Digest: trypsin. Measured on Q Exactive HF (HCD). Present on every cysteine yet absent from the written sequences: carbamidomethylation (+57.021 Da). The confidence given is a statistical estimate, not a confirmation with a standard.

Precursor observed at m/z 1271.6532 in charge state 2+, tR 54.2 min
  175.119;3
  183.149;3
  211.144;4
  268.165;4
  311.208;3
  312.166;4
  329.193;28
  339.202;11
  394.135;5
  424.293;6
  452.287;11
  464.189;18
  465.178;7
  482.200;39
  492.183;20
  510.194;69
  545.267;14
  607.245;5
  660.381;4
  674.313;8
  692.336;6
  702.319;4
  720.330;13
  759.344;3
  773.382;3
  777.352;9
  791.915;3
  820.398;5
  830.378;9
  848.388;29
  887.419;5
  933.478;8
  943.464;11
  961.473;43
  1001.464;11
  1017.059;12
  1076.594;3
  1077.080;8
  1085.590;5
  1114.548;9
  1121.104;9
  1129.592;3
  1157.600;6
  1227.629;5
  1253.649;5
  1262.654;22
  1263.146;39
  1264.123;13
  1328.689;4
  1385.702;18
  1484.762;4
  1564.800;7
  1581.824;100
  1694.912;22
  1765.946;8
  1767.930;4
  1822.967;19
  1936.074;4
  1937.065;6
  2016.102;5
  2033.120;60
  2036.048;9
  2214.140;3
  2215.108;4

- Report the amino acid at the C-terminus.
  R = arginine.

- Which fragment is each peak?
  175.119: y1 | 183.149: int(PL-CO) | 211.144: int(PL) | 268.165: int(PLG) | 312.166: y3-NH3 | 329.193: y3 | 339.202: int(PLGA) | 452.287: int(PLGAL) | 482.200: a5 | 492.183: b5-H2O | 510.194: b5 | 545.267: y5 | 607.245: b6 | 674.313: y6 | 692.336: a7 | 702.319: b7-H2O | 720.330: b7 | 759.344: b8-H2O | 773.382: y7 | 777.352: b8 | 820.398: a9 | 830.378: b9-H2O | 848.388: b9 | 887.419: y8 | 933.478: a10 | 943.464: b10-H2O | 961.473: b10 | 1001.464: y9 | 1017.059: y20 2+ | 1076.594: y21-H2O 2+ | 1077.080: y21-NH3 2+ | 1085.590: y21 2+ | 1114.548: y10 | 1121.104: y22 2+ | 1157.600: b12 | 1227.629: y11 | 1262.654: precursor-H2O 2+ | 1263.146: precursor-NH3 2+ | 1328.689: y12 | 1385.702: y13 | 1484.762: y14 | 1564.800: y15-NH3 | 1581.824: y15 | 1694.912: y16 | 1765.946: y17 | 1822.967: y18 | 1936.074: y19 | 1937.065: y19 13C | 2016.102: y20-NH3 | 2033.120: y20

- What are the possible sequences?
  - EGDAHPLGALPVGTLINNVESEPGR, confident, 99%